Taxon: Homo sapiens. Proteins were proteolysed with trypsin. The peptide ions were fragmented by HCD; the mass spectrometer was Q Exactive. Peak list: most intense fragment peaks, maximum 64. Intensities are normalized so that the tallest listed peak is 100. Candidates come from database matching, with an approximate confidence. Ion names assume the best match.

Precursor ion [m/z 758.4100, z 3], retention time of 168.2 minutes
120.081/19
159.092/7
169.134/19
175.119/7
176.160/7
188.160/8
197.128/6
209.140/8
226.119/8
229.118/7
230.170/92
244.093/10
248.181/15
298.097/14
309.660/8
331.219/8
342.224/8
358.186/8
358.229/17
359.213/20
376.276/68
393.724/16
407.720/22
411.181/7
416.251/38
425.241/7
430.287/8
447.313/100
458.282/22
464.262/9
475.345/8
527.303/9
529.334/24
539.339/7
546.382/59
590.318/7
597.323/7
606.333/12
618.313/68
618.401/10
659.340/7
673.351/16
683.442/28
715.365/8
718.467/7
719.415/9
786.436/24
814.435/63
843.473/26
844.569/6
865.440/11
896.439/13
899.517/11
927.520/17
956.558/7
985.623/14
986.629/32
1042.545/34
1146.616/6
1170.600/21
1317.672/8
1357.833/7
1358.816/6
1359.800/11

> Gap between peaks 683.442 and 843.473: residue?
The spacing comes out at 160.031. That corresponds to cysteine (C) with carbamidomethylation, residue mass 160.031.

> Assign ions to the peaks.
376.276,y1
447.313,y2
546.382,y3
683.442,y4
342.224,y4²⁺
843.473,y5
956.558,y6
359.213,b1
458.282,b2
618.313,b3
715.365,b4
814.435,b5
927.520,b6
1042.545,b7
1170.600,b8
1317.672,b9
331.219,a1
430.287,a2
590.318,a3
169.134,int. PV-CO
197.128,int. PV
229.118,int. LD
244.093,int. DQ
298.097,int. C[+57.0215]H
411.181,int. LC[+57.0215]H
425.241,int. PVLD
120.081,immonium F
230.170,cleaved tag

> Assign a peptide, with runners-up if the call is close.
1. [+229.1629]-EVC[+57.0215]PVLDQFLC[+57.0215]HVAK[+229.1629] (99%)
Looks chimeric with: [+229.1629]-QWELLLEK[+229.1629] [z=2] - y3 618.401, b3 673.351, b4 786.436, y5 844.569, b5 899.517